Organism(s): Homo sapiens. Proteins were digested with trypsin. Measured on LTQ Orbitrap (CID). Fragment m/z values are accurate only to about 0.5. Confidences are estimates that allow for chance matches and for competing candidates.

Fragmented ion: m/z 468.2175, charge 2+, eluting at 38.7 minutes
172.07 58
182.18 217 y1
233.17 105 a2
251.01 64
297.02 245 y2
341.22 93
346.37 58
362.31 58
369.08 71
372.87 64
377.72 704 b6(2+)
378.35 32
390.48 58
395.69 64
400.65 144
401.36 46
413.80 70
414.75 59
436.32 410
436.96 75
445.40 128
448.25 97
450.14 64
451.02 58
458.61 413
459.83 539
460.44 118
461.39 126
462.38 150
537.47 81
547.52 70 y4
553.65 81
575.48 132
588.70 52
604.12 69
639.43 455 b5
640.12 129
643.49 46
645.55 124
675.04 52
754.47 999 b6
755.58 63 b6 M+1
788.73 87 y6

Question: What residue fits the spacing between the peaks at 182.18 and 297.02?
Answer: For a gap of 114.84, the match is aspartate (D), with residue mass 115.03.

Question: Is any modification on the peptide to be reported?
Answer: Yes. Modification list: oxidation on M1.

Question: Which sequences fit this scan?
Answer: M[+15.9949]LQHIDY (probable, 95%)

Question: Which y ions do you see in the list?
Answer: y1, y2, y4 and y6.

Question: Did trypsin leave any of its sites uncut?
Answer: No site was missed.